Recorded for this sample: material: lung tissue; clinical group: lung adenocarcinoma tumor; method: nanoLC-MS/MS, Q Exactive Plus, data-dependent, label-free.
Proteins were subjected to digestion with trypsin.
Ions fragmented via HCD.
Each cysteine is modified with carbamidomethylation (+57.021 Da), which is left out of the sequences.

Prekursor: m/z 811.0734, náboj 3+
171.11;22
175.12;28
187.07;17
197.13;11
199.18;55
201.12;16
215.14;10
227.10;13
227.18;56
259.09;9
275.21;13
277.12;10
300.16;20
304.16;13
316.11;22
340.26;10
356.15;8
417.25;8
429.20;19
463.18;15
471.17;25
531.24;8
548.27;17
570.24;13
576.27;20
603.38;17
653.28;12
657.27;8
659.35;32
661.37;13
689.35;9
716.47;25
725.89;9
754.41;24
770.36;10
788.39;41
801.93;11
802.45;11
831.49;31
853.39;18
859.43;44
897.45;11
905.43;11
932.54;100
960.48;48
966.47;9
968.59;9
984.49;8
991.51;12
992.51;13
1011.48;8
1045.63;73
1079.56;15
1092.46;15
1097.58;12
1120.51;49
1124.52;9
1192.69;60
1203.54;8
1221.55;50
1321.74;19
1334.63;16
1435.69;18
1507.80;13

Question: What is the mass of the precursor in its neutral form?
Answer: The value is 2430.198 Da, the product of (m/z − 1.00728) and 3.

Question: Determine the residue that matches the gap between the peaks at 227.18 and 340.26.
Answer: The step is 113.08; leucine or isoleucine (L/I) has residue mass 113.08 and matches it.

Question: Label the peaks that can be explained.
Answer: 175.12 y1 | 304.16 y2 | 417.25 y3 | 659.35 y5 | 788.39 y6 | 859.43 y7 | 960.48 y8 | 1120.51 y9 | 1221.55 y10 | 1334.63 y11 | 1435.69 y12 | 227.18 b2 | 340.26 b3 | 897.45 b8 | 1097.58 b10 | 1203.54 y10-H2O | 1079.56 b10-H2O | 199.18 a2 | 356.15 internal-PEE | 471.17 internal-PEEN[+0.9840] | 570.24 internal-PEEN[+0.9840]V

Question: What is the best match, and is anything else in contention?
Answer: IIISPEEN[+0.9840]VTLTCTAENQLER
Confidence: 99%

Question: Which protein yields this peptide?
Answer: CD166 antigen (ALCAM, Q13740), residues 473 to 493.

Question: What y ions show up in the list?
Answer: y1, y2, y3, y5, y6, y7, y8, y9, y10, y11 and y12.